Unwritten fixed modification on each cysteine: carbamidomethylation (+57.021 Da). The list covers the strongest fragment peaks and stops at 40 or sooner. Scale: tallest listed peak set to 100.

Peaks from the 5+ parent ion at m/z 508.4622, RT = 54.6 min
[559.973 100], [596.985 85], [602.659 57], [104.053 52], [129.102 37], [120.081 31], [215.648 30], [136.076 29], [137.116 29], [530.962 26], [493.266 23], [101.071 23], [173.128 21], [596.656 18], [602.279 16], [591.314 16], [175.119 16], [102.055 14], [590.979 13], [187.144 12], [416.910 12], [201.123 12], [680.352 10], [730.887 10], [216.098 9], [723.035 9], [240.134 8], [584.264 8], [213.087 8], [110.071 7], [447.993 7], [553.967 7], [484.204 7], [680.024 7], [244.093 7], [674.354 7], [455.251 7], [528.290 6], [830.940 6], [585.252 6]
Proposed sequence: NEKETMQSLNDRLASYLDRVR (confidence 0.99)
Mods: none; Calculated mass: 2537.2656 Da; Mass error: +3.5 ppm; Bonds covered: 12 of 20; From protein: Keratin, type I cytoskeletal 18 (KRT18, P05783); Residues: 79-99; Organism: Homo sapiens; Residues the ladder does not order: N1-E2, R12-D18, R19-V20
Interpreted peaks: y14 3+ = 559.973, y15 3+ = 602.659, imm(M) = 104.053, y3 2+ = 215.648, imm(Y) = 136.076, y13 3+ = 530.962, y12 3+ = 493.266, imm(Q) = 101.071, internal SL-CO = 173.128, b5 = 602.279, y1 = 175.119, imm(E) = 102.055, y10 3+ = 416.910, internal SL = 201.123, y17 3+ 13C = 680.352, y12-NH3 2+ = 730.887, a2 = 216.098, y18 3+ = 723.035, b5-H2O = 584.264, b4-NH3 = 484.204, y17 3+ = 680.024, b2 = 244.093, y11 3+ = 455.251, y4-NH3 = 528.290, y14-NH3 2+ = 830.940, b5-NH3 = 585.252

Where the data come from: This sample is of Homo sapiens origin. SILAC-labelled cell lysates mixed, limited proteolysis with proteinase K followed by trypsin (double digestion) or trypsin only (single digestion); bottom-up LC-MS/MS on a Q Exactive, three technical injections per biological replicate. Tandem mass spectra were obtained by HCD.